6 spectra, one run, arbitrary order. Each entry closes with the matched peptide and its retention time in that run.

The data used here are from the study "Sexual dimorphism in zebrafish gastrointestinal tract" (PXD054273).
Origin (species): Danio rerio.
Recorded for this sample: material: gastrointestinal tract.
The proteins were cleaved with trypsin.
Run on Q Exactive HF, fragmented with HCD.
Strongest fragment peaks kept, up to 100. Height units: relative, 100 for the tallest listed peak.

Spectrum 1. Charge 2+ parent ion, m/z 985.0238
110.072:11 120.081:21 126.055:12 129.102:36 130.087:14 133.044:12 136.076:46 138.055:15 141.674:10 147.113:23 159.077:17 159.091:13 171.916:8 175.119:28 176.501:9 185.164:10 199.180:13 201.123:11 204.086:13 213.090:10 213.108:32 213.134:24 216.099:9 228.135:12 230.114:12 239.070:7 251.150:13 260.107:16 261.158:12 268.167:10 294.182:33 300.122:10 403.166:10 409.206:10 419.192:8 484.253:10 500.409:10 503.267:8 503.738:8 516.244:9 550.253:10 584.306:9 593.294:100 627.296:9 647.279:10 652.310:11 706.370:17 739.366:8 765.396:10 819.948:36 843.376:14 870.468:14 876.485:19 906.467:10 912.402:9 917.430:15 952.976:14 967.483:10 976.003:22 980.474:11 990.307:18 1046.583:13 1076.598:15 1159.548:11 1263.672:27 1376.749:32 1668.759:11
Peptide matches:
1. SAATPSHLQSLGLLPSDFK | confident
Explained peaks: 110.07 (imm H), 120.08 (imm F), 129.10 (y1-H2O+), 130.09 (y1-NH3+), 147.11 (y1+), 159.08 (b2+), 201.12 (int SL), 216.10 (int QS), 230.11 (b3+), 251.15 (int HL), 294.18 (y2+), 300.12 (int PSD), 409.21 (y3+), 593.29 (y5+), 652.31 (b7+), 706.37 (y6+), 765.40 (b8+), 819.95 (y15++), 870.47 (y16++), 876.49 (y8+), 976.00 (p-H2O++), 980.47 (b10+), 1076.60 (y10+), 1263.67 (b13+), 1376.75 (b14+)
tR = 69.6 min

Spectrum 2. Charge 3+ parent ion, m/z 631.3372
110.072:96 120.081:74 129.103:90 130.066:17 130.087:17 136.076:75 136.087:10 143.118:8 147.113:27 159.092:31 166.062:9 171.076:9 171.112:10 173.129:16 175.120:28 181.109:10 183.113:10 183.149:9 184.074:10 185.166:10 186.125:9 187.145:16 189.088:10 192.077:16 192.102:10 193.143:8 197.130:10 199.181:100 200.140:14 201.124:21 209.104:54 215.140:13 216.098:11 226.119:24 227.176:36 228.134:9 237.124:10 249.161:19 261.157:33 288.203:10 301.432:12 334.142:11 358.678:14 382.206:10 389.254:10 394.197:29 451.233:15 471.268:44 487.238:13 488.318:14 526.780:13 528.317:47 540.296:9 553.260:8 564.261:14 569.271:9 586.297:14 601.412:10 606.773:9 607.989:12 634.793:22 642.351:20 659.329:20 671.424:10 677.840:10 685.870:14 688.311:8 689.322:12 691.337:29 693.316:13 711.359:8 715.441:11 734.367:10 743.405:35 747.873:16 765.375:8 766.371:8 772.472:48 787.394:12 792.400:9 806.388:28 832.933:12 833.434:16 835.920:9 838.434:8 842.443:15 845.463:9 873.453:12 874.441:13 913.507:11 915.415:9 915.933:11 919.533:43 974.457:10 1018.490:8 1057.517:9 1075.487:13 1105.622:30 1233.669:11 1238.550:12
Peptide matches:
1. AHELAHQWFGNLVTIR | confident
Explained peaks: 110.07 (imm H), 120.08 (imm F), 159.09 (imm W), 175.12 (y1+), 181.11 (a2+), 186.13 (y3-H2O++), 209.10 (b2+), 226.12 (b4++), 288.20 (y2+), 389.25 (y3+), 394.20 (b7++), 451.23 (b4+), 487.24 (b8++), 488.32 (y4+), 601.41 (y5+), 659.33 (b6+), 685.87 (y11++), 715.44 (y6+), 772.47 (y7+), 787.39 (b7+), 833.43 (y14-H2O++), 842.44 (y14++), 919.53 (y8+), 1105.62 (y9+), 1233.67 (y10+)
tR = 75.7 min

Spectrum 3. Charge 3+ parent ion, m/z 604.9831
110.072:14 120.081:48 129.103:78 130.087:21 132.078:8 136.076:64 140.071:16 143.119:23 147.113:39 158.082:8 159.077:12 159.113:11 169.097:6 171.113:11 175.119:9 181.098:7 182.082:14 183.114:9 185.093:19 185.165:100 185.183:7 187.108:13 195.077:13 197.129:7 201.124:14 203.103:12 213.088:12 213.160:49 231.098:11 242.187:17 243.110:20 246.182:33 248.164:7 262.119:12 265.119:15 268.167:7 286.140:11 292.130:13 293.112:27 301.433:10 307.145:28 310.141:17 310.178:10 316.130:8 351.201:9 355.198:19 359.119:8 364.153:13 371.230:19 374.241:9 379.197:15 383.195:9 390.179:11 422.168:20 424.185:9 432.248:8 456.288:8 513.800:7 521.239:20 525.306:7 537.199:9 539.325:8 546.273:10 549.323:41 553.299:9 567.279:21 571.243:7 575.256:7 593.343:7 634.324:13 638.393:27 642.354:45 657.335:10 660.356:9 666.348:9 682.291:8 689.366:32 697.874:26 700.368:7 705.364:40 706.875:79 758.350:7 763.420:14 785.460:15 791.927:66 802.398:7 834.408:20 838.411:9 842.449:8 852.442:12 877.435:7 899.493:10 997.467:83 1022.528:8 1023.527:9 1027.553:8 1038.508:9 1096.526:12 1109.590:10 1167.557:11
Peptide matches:
1. ETGLEE(+57.02)ADRPLLGEVK | probable
Explained peaks: 129.10 (y1-H2O+), 130.09 (y1-NH3+), 147.11 (y1+), 203.10 (a2+), 213.09 (b2-H2O+), 231.10 (b2+), 246.18 (y2+), 286.14 (int GEV), 383.20 (b4-H2O+), 432.25 (y4+), 456.29 (y8++), 513.80 (y9++), 549.32 (y10++), 642.35 (y11++), 697.87 (y12-H2O++), 706.88 (y12++), 763.42 (y13++), 791.93 (y14++), 842.45 (y15++)
tR = 49.8 min

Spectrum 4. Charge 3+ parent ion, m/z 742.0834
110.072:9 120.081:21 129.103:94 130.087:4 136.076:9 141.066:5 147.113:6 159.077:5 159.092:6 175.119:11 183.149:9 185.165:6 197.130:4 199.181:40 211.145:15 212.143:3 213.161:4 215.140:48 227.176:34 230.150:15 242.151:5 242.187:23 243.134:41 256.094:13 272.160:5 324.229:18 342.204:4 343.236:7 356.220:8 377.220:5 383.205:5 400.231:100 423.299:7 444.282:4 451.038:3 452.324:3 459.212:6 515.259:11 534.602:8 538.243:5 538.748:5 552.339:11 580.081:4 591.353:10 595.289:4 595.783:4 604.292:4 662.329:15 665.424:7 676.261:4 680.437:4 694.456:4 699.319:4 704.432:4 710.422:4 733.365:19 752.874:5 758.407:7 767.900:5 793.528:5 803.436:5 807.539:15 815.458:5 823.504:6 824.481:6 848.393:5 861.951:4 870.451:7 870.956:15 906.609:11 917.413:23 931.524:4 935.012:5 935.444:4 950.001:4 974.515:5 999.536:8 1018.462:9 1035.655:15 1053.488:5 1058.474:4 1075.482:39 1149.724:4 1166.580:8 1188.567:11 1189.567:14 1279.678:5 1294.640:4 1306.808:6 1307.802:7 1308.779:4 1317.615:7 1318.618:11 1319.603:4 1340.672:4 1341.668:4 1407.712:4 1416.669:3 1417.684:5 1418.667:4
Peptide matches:
1. ILVDFDDKGYLLQIFTKPV | confident
Explained peaks: 120.08 (imm F), 136.08 (imm Y), 197.13 (y2-H2O+), 199.18 (a2+), 215.14 (y2+), 227.18 (b2+), 343.24 (y3+), 444.28 (y4+), 591.35 (y5+), 704.43 (y6+), 815.46 (y7-NH3+), 950.00 (y16++), 999.54 (y17++), 1166.58 (b10+), 1279.68 (b11+)
tR = 75.9 min

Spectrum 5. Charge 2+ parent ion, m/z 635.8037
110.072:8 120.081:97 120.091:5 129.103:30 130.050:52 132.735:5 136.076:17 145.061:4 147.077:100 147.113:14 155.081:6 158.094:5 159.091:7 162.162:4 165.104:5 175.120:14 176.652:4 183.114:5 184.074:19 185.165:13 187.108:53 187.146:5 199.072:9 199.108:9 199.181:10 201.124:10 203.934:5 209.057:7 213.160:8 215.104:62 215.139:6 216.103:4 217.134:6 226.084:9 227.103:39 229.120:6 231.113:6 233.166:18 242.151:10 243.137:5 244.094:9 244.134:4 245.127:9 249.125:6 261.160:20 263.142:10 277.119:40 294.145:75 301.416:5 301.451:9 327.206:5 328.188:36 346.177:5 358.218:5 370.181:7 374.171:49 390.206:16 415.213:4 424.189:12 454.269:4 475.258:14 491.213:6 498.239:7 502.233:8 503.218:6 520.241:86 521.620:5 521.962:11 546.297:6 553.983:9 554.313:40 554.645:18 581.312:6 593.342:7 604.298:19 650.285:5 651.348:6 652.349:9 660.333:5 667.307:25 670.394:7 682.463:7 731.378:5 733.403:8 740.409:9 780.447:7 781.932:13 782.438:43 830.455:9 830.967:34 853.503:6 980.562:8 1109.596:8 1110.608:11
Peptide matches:
1. DVIFEFPEFQ | confident
Explained peaks: 120.08 (imm F), 130.05 (y1-NH3+), 147.08 (y1+), 185.17 (int VI-CO), 187.11 (a2+), 199.11 (int PE-CO), 213.16 (int VI), 215.10 (b2+), 217.13 (int FP-CO), 227.10 (int PE), 233.17 (int IF-CO), 245.13 (int FP), 261.16 (int IF), 277.12 (y2-NH3+), 294.15 (y2+), 328.19 (b3+), 374.17 (int EFP), 390.21 (int IFE), 424.19 (int FEF), 475.26 (b4+), 502.23 (y4-H2O+), 503.22 (y4-NH3+), 520.24 (y4+), 604.30 (b5+), 650.29 (y5-NH3+), 667.31 (y5+)
tR = 74.3 min

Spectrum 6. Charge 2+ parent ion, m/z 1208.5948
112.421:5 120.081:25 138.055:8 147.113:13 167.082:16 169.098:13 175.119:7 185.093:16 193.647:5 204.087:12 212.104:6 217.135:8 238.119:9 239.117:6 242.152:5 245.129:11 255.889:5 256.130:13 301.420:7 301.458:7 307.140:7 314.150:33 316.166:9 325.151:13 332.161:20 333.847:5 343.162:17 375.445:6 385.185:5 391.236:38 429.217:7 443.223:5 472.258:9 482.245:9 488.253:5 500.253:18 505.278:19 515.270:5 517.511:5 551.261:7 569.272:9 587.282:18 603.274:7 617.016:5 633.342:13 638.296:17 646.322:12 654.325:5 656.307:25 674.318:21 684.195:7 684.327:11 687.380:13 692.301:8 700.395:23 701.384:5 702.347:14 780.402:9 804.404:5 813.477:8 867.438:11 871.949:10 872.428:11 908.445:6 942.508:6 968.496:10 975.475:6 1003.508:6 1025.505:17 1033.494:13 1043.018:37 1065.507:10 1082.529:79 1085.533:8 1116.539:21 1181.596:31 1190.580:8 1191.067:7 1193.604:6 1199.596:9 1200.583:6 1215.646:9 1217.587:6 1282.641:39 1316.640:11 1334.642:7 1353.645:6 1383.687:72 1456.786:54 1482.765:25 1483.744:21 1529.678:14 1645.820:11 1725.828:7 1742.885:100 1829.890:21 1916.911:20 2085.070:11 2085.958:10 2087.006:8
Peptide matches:
1. PSFPASSPYVTTVGGTSFQNPFK | confident
Explained peaks: 120.08 (imm F), 147.11 (y1+), 167.08 (b2-H2O+), 169.10 (int PA), 185.09 (b2+), 212.10 (int NP), 217.14 (int FP-CO), 238.12 (int PAS-H2O), 245.13 (int FP), 256.13 (int PAS), 314.15 (b3-H2O+), 316.17 (int FPA), 332.16 (b3+), 343.16 (int PASS), 391.24 (y3+), 429.22 (b4+), 472.26 (a5+), 482.25 (b5-H2O+), 488.25 (y4-NH3+), 500.25 (b5+), 505.28 (y4+), 569.27 (b6-H2O+), 587.28 (b6+), 603.27 (int PASSPY), 633.34 (y5+), 646.32 (a7+), 656.31 (b7-H2O+), 674.32 (b7+), 780.40 (y6+), 867.44 (y7+), 871.95 (y16++), 968.50 (y8+), 1025.51 (y9+), 1033.49 (b10+), 1043.02 (y20++), 1065.51 (y10-NH3+), 1082.53 (y10+), 1116.54 (y21++), 1181.60 (y11+), 1199.60 (p-H2O++), 1217.59 (b12-H2O+), 1282.64 (y12+), 1316.64 (b13-H2O+), 1334.64 (b13+), 1383.69 (y13+), 1482.77 (y14+), 1645.82 (y15+), 1725.83 (y16-NH3+), 1742.89 (y16+), 1829.89 (y17+), 1916.91 (y18+), 2085.07 (y20+)
tR = 71.6 min